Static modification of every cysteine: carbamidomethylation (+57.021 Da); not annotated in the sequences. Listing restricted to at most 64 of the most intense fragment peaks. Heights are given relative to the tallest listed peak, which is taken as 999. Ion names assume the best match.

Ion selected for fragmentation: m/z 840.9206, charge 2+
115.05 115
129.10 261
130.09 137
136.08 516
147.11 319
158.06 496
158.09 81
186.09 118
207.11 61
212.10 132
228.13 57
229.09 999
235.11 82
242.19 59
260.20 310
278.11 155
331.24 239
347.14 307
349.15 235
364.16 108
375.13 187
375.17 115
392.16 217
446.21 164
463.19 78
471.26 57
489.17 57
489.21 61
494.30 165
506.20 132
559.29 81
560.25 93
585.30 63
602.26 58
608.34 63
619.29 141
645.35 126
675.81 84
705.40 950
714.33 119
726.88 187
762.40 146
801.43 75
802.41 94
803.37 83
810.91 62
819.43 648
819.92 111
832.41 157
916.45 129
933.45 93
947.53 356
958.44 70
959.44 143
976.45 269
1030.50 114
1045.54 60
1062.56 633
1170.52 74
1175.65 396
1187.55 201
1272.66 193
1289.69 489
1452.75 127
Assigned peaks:
  147.11 y1 +K
  260.20 y2 +L
  331.24 y3 +A
  494.30 y4 +Y
  608.34 y5 +N
  705.40 y6 +P
  819.43 y7 +N
  947.53 y8 +K
  1062.56 y9 +D
  1175.65 y10 +L
  1289.69 y11 +N
  645.35 y11^2
  1452.75 y12 +Y
  726.88 y12^2
  762.40 y13^2 +A
  1187.55 b10
  675.81 b11^2 +Y
  129.10 y1-H2O
  130.09 y1-NH3
  242.19 y2-H2O
  802.41 y7-NH3
  1045.54 y9-NH3
  1272.66 y11-NH3
  1170.52 b10-NH3
  832.41 parent-NH3^2
  207.11 internal AY-CO
  212.10 internal NP
  228.13 internal NL
  235.11 internal AY
  278.11 internal YN
  349.15 internal AYN
  375.17 internal PNY
  446.21 internal PNYA
  471.26 internal NLDK
  489.21 internal NPNY
  559.29 internal PNYAL
  136.08 Y immonium
Candidates, best first: {"[Acetyl]-N[Deamidated]AYNLDKNPNYALK": "90%"}
Molecular formula: C75H113N19O25; Explained intensity: 64%; Bonds covered: 13 of 13; Observed mass: 1679.827 Da

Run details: organism=Borreliella burgdorferi. Experimental condition: run type: fraction series; strain: B31-5A4; extract: total proteome, high pH reversed-phase fractionation; fraction: fraction 3.